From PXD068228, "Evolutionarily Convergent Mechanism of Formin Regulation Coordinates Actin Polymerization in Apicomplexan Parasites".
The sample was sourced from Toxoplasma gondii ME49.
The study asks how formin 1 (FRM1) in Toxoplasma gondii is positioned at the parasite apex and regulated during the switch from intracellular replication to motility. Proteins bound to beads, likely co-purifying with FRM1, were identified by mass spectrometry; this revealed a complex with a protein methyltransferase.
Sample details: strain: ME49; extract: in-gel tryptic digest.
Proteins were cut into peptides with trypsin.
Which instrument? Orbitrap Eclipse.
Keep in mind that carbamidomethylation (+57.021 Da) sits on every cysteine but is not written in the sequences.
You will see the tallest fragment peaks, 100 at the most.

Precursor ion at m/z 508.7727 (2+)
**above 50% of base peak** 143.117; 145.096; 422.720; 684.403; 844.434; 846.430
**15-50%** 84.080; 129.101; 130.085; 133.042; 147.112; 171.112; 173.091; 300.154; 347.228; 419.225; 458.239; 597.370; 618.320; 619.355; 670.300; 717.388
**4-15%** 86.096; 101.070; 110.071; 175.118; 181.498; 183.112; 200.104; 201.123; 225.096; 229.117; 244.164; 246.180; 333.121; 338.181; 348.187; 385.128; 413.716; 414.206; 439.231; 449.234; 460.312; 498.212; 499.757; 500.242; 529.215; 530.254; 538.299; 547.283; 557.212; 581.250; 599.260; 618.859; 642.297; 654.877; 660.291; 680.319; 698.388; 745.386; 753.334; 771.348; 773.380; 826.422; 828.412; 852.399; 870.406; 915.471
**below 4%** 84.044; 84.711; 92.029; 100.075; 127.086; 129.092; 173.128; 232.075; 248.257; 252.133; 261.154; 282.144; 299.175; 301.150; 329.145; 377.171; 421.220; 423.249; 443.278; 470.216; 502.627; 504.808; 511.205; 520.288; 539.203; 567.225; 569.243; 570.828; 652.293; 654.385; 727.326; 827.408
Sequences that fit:
* AVEVAQASNK (99%)
Theoretical neutral mass: 1015.5298 Da | Explained intensity: 34% | Cleavages seen: 8 of 9 | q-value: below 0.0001 | From protein: Nuclear factor NF3 (TGME49_260440, A0A125YQM3) | Protein positions: 227-236 | Measured neutral mass: 1015.531 Da | Order not fixed by the main ion series: A1-V2
Fragment assignments:
- 84.04: imm. E-H2O
- 84.08: imm. K-NH3
- 101.07: imm. Q
- 129.10: y_1-H2O
- 130.09: y_1-NH3
- 143.12: a_2
- 147.11: y_1
- 171.11: b_2
- 261.15: y_2
- 282.14: b_3-H2O
- 300.15: b_3
- 301.15: y_6-NH3(2+)
- 348.19: y_3
- 419.23: y_4
- 530.25: y_5-NH3
- 547.28: y_5
- 618.32: y_6
- 717.39: y_7
- 828.41: y_8-H2O
- 846.43: y_8
Another precursor seems to contribute: TACSHITVK [z=2] - b_2 173.09, y_2 246.18, b_3 333.12, y_3 347.23, y_4 460.31, b_5 557.21, y_5 597.37, b_6 670.30, y_6 684.40, b_7 771.35, y_7 844.43, b_8 870.41, y_8 915.47